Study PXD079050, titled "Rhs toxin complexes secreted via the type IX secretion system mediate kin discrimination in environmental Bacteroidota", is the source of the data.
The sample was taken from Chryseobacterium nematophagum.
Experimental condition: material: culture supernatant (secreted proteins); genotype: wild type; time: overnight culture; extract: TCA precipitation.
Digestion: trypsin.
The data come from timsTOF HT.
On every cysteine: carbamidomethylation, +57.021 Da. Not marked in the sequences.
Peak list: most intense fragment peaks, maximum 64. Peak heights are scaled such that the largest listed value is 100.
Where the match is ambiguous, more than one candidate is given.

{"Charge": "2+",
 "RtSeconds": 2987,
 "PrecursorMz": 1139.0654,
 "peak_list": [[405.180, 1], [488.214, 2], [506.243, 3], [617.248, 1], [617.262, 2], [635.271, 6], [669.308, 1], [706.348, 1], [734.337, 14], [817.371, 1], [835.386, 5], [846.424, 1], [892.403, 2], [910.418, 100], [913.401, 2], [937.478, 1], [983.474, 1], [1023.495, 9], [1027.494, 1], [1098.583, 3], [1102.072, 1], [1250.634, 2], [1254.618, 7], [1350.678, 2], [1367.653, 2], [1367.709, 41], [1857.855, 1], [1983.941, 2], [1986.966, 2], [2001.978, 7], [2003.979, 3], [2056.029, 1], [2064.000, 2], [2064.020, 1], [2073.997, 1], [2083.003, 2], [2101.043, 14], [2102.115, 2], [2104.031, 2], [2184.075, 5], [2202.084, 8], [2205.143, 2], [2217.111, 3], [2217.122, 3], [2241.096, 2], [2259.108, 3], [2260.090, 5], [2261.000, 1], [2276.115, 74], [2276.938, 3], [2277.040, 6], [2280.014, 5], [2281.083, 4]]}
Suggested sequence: GFHINSSGNLNLIPGSYTEVTG
Confidence in the match: 90%
Competing matches: nothing close
Modifications: none; Formula: C100H153N27O34; Monoisotopic mass: 2276.1073 Da; Precursor error: +3.9 ppm; Order not shown by the fragments: G1-L10, N11-L12, P14-S16, T18-E19
Peak annotations:
| m/z | ion |
|---|---|
| 506.24 | y5 |
| 669.31 | y6 |
| 910.42 | y9 |
| 1023.50 | y10 |
| 1250.63 | y12 |
| 1027.49 | b10 |
| 1254.62 | b12 |
| 1367.71 | b13 |
| 2001.98 | b19 |
| 2101.04 | b20 |
| 2202.08 | b21 |
| 892.40 | y9-18 |
| 2056.03 | y20-17 |
| 1350.68 | b13-17 |
| 1983.94 | b19-18 |
| 2083.00 | b20-18 |
| 2184.08 | b21-18 |
| 405.18 | int PGSY |
| 635.27 | int PGSYTE |